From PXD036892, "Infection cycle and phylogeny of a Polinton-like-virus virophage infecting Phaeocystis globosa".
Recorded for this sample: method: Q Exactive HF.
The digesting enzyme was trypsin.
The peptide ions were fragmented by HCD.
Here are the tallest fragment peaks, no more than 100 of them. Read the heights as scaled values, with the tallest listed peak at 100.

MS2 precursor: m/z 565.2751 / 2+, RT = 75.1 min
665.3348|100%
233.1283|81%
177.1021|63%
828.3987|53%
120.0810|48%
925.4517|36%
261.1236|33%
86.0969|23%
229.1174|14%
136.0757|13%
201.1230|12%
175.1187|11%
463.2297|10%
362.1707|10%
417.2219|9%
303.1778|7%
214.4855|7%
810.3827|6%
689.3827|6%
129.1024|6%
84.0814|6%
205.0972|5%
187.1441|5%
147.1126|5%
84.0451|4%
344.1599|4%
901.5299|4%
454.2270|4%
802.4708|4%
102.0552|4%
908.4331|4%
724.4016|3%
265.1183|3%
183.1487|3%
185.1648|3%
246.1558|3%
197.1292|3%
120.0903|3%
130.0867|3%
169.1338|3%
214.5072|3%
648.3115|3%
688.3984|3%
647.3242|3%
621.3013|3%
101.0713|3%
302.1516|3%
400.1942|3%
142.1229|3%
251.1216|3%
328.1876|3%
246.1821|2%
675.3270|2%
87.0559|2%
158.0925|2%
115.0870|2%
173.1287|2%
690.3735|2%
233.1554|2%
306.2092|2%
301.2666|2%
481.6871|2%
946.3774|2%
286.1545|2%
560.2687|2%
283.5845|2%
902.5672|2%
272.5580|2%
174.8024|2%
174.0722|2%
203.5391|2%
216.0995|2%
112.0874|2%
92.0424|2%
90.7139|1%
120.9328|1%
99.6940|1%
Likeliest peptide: GFPYTFNGAR - 0.99
Modifications: none
Elemental formula: C53H72N14O14
Monoisotopic mass: 1128.5352 Da
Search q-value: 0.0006
From protein: Uncharacterized protein (PANT1444_LOCUS13076, A0A7S0EXK0)
Residues: 204-213
Annotation:
* 175.1187 = y1
* 246.1558 = y2
* 303.1778 = y3
* 417.2219 = y4
* 665.3348 = y6
* 828.3987 = y7
* 925.4517 = y8
* 463.2297 = y8++
* 205.0972 = b2
* 302.1516 = b3
* 158.0925 = y1-NH3
* 286.1545 = y3-NH3
* 400.1942 = y4-NH3
* 647.3242 = y6-H2O
* 648.3115 = y6-NH3
* 810.3827 = y7-H2O
* 908.4331 = y8-NH3
* 454.2270 = y8-H2O++
* 177.1021 = a2
* 233.1283 = internal PY-CO
* 261.1236 = internal PY
* 265.1183 = internal YT
* 344.1599 = internal PYT-H2O
* 362.1707 = internal PYT
* 87.0559 = imm. N
* 112.0874 = imm. R-NH3
* 120.0810 = imm. F
* 136.0757 = imm. Y